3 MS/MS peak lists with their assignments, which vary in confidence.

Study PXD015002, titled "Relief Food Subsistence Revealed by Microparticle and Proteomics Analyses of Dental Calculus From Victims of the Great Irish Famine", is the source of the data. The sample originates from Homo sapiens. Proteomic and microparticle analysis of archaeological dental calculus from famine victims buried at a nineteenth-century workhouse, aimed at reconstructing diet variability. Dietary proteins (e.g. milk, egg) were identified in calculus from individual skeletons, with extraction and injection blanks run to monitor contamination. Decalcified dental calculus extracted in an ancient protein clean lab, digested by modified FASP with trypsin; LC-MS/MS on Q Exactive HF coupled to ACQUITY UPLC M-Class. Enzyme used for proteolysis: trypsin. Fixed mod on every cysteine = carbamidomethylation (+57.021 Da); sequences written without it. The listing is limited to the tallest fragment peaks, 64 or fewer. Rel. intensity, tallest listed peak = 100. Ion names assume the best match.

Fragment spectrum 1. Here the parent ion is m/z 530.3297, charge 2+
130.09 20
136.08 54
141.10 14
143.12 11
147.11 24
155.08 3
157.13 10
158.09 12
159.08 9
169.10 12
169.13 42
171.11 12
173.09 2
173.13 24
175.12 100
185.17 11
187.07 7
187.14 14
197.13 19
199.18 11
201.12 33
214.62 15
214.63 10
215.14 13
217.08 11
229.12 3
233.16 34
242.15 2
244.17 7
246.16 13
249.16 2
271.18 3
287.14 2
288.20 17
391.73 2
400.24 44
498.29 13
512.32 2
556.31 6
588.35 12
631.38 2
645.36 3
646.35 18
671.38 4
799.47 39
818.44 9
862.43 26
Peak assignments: none made
Peptide call: none found

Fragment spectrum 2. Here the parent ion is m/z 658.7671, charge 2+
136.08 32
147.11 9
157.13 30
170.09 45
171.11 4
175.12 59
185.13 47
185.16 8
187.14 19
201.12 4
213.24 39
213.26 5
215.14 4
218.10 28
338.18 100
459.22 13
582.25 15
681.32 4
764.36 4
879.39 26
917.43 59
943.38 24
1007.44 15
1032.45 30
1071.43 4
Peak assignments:
136.08,Y immonium
175.12,y1+
218.10,a2+
338.18,y2+
582.25,y4+
681.32,y5+
764.36,y6-CH4SO+
879.39,y7-CH4SO+
943.38,y7+
1007.44,y8-CH4SO+
1071.43,y8+
Peptide call: NMQDM[+15.9949]VEDYR (prob. 0.95)
Explained intensity: 50%; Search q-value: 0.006

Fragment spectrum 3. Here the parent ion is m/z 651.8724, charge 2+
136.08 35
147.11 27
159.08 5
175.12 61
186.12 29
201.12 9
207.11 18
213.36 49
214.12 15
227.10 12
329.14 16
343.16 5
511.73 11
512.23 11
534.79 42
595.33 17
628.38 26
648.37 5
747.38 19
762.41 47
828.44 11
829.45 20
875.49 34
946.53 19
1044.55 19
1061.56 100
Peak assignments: none made
Peptide call: unassigned